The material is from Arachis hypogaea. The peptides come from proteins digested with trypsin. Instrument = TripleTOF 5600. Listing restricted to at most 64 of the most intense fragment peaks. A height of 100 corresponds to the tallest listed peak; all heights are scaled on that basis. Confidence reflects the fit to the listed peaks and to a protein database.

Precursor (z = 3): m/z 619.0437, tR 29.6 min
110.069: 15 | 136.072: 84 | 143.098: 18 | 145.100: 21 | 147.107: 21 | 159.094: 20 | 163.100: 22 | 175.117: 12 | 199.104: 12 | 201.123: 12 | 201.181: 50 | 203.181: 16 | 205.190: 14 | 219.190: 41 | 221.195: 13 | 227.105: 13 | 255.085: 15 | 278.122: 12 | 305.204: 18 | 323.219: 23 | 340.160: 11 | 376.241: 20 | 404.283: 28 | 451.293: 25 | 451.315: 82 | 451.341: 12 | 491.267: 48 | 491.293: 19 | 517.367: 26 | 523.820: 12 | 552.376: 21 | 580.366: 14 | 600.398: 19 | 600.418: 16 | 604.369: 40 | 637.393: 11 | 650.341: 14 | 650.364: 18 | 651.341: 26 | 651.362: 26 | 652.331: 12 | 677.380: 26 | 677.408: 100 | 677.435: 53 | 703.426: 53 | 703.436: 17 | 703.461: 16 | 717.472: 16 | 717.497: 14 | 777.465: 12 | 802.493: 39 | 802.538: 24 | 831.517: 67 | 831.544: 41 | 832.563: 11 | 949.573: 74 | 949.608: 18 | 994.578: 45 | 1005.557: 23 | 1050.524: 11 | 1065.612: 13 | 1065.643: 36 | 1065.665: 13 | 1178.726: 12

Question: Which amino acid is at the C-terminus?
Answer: It is lysine (K).

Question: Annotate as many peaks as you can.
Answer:
y1+	451.315
y2+	580.366
y3+	677.408
b1+	404.283
b2+	517.367
b4+	717.472
b5+	831.517
b6+	994.578
b7+	1065.612
b8+	1178.726
b3-H2O+	600.398

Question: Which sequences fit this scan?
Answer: [+304.2054]-VLTVNYALPEK[+304.2054], probability 99%

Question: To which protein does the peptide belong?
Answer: RRM domain-containing protein (Ahy_A06g029867, A0A445CUG1), residues 287 to 297; the same sequence is also encoded elsewhere (other genes: 1).

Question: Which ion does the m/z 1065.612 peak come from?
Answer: The ion b7+ gives the peak at m/z 1065.612; it corresponds to the first 7 residues (VLTVNYA), charge 1+.

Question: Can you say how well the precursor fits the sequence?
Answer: The expected m/z is 619.0431, making the error +0.9 ppm.